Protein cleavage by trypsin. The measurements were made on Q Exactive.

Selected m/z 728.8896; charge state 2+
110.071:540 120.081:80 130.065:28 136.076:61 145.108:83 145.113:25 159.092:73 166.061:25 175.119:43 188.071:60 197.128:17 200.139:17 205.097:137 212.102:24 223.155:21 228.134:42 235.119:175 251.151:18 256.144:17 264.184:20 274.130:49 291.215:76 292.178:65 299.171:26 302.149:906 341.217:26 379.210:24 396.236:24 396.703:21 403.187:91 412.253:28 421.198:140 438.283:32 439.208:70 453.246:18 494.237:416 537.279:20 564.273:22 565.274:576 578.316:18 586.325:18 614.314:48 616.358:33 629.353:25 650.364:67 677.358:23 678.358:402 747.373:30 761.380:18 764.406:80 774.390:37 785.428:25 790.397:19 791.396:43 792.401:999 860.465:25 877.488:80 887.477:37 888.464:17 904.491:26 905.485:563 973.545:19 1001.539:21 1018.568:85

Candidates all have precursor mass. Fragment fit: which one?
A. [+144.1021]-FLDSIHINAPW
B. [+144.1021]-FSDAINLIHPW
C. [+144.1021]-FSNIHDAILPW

Answer: B, [+144.1021]-FSDAINLIHPW.

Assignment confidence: 0.99
Marked peaks:
mz,ion
792.40,b6
302.15,y2
565.27,b4
905.49,b7
110.07,imm H
494.24,b3
678.36,b5
235.12,int(HP)
421.20,y3-H2O
205.10,y1
1018.57,b8
145.11,whole tag
764.41,a6
877.49,a7
120.08,imm F
159.09,imm W
439.21,y3
650.36,a5
292.18,b1
228.13,int(IN)
774.39,b6-H2O
887.48,b7-H2O
412.25,int(AINL)
341.22,int(INL)
299.17,int(AIN)
379.21,b2
223.16,int(IH-CO)
1001.54,b8-NH3
537.28,a4
264.18,a1
578.32,b9²⁺
251.15,int(IH)
888.46,b7-NH3
200.14,int(IN-CO)